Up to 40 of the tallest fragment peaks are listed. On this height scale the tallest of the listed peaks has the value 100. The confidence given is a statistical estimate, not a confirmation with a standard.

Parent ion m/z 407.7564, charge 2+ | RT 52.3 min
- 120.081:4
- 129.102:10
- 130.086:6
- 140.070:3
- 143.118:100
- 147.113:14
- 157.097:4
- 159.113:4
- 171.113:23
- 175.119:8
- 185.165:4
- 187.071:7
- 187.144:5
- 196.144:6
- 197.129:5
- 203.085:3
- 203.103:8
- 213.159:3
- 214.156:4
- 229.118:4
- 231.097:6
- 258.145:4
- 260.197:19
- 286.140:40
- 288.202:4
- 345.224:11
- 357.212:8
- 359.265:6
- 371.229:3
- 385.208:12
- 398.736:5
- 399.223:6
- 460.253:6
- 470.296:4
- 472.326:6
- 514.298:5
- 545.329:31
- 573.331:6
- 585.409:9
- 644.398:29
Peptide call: GLVGEVIK
Confidence: 90%
Not ruled out: LGVGEVIK - 10%
More than one peptide fits the precursor and some of the fragments.
Precursor mass error: +2.8 ppm | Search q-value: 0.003 | Source protein: Nucleoside diphosphate kinase (CHLRE_16g650550v5, A8J9H8) | Residues: 18-25 | Protein's organism: Chlamydomonas reinhardtii | Stretches of unproven order: G1-L2, G4-E5
Peak assignments (first sequence):
| m/z | ion |
|---|---|
| 129.10 | y1-18 |
| 130.09 | y1-17 |
| 143.12 | a2 |
| 147.11 | y1 |
| 157.10 | int. VG |
| 171.11 | b2 |
| 185.17 | int. LV-28 |
| 187.07 | int. GE |
| 213.16 | int. LV |
| 229.12 | int. EV |
| 260.20 | y2 |
| 286.14 | int. VGE |
| 359.27 | y3 |
| 385.21 | int. VGEV |
| 399.22 | int. LVGE |
| 470.30 | y4-18 |
| 545.33 | y5 |
| 644.40 | y6 |

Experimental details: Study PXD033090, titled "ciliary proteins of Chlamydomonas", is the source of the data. The sample under study is from Chlamydomonas reinhardtii. Sample details: strain: 21gr (CC-1690, mt+); genotype: wild type; material: cilia. Enzyme: trypsin. The mass spectrometer used was Q Exactive HF, with HCD as the fragmentation method.